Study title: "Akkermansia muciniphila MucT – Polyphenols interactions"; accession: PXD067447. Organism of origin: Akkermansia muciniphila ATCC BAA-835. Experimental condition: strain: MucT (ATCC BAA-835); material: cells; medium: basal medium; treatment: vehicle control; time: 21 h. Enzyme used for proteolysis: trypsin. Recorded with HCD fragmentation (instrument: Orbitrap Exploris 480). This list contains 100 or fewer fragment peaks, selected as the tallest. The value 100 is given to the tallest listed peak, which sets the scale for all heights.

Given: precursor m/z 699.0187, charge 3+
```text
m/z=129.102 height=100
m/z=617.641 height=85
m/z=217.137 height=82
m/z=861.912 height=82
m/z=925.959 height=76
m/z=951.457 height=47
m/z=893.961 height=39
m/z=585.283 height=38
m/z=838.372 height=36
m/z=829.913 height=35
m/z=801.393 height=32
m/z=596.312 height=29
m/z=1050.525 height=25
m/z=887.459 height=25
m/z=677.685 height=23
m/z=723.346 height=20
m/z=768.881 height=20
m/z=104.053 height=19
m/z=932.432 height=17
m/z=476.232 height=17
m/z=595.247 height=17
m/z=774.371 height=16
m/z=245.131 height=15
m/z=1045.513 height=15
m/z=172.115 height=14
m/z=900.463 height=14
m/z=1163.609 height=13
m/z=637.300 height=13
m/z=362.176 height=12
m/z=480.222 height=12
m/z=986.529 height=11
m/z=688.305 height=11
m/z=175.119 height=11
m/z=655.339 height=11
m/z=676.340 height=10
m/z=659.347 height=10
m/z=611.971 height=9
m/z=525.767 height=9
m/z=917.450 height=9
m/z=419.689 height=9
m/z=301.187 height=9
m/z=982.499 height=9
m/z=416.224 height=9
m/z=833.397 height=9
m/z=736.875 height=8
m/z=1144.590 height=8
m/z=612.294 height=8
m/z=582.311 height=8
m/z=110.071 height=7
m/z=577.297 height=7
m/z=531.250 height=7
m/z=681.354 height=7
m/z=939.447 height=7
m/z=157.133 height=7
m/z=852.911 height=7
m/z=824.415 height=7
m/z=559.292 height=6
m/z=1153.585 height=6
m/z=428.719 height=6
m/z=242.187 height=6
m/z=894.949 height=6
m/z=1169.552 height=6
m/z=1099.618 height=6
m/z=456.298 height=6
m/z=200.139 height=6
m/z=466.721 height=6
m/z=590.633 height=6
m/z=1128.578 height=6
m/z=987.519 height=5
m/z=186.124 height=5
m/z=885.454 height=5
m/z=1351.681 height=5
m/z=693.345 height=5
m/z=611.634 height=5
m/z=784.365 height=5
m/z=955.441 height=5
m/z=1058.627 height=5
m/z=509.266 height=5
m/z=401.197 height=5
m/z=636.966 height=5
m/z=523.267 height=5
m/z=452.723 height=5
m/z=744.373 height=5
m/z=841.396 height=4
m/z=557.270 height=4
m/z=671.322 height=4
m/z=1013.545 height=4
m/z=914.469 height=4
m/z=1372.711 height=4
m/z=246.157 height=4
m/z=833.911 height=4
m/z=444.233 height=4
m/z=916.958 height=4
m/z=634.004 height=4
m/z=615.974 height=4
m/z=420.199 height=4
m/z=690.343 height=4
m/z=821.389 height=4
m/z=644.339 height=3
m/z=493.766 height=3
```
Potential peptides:
1. MIKGEGQGMLVLDKDM[Oxidation]SAR - 99%
Modified residues: oxidation on M16; Formula: C86H151N25O29S3; Calculated mass: 2094.0272 Da; Error: +3.4 ppm; Backbone bonds with an ion: 16 of 18; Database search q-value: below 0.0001; Protein match: Ferritin (Amuc_1703, B2UM77); Residues: 138-156; Taxon: Akkermansia muciniphila; Precursor neutral mass: 2094.034 Da
Explained peaks: 617.641: y17 3+; 217.137: a2; 861.912: y16 2+; 925.959: y17 2+; 951.457: y8; 893.961: y17-CH4SO 2+; 838.372: y7; 829.913: y16-CH4SO 2+; 801.393: b8; 1050.525: y9; 887.459: y8-CH4SO; 677.685: prec-CH4SO 3+; 723.346: y6; 768.881: y14 2+; 104.053: immonium M; 932.432: b9; 476.232: y8 2+; 595.247: y5; 774.371: y7-CH4SO; 245.131: b2; 1045.513: b10; 1163.609: y10; 362.176: y6 2+; 480.222: y4; 986.529: y9-CH4SO; 175.119: y1; 655.339: y18 3+; 676.340: y12 2+; 659.347: y6-CH4SO; 525.767: y9 2+; 917.450: y17-NH3 2+; 419.689: y7 2+; 982.499: y18 2+; 416.224: y4-CH4SO; 833.397: y15 2+; 736.875: y14-CH4SO 2+; 1144.590: b11; 582.311: y10 2+; 531.250: y5-CH4SO; 852.911: y16-H2O 2+; 559.292: b5; 242.187: internal IK; 1099.618: y10-CH4SO; 466.721: b9 2+; 186.124: internal KG; 1351.681: y12; 693.345: prec-NH3 3+; 784.365: b8-NH3; 401.197: b8 2+; 523.267: b10 2+; 744.373: b7; 1372.711: b13; 246.157: y2; 444.233: y8-CH4SO 2+; 916.958: y17-H2O 2+; 644.339: y12-CH4SO 2+; 493.766: y9-CH4SO 2+